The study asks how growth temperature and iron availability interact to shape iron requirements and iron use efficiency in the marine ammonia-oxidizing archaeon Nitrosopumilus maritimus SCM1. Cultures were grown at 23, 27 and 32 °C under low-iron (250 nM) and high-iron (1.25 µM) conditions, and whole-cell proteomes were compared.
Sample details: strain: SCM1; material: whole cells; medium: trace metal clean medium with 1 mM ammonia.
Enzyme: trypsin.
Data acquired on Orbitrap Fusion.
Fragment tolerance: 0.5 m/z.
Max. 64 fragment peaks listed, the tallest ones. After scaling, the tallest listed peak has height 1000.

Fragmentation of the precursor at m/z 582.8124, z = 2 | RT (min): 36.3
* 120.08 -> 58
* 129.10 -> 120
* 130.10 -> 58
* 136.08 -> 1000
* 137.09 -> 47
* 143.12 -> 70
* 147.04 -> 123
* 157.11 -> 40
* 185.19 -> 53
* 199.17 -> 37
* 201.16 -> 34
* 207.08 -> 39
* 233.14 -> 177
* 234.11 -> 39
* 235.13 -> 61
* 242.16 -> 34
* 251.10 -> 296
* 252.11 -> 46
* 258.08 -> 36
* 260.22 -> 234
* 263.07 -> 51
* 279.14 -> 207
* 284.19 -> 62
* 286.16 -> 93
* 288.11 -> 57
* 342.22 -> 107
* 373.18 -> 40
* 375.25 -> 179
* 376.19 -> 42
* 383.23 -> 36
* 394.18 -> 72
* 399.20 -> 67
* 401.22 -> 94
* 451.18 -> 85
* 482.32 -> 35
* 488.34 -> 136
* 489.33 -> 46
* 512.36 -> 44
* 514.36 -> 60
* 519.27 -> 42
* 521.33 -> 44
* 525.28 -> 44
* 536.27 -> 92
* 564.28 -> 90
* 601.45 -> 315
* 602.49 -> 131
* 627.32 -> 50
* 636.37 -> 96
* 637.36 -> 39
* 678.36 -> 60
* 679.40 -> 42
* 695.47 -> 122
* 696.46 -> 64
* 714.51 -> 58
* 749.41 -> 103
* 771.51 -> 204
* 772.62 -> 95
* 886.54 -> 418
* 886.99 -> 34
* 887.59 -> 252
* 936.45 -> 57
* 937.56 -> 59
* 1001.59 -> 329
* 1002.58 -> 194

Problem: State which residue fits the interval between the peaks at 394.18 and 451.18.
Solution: Between the peaks lies a gap of 57.00, matching glycine (G), for which the residue mass is 57.02.

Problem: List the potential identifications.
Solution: YDDGILLDLK - 99%

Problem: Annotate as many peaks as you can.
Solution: y1 +K at 147.04 | y2 +L at 260.22 | y3 +D at 375.25 | y4 +L at 488.34 | y5 +L at 601.45 | y6 +I at 714.51 | y7 +G at 771.51 | y8 +D at 886.54 | y9 +D at 1001.59 | b2 +YD at 279.14 | b3 +D at 394.18 | b4 +G at 451.18 | b5 +I at 564.28 | y1-H2O at 129.10 | y2-H2O at 242.16 | a2 at 251.10 | a5 at 536.27 | y4 isotope at 489.33 | y5 isotope at 602.49 | y7 isotope at 772.62 | y9 isotope at 1002.58

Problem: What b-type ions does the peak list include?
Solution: b2, b3, b4 and b5.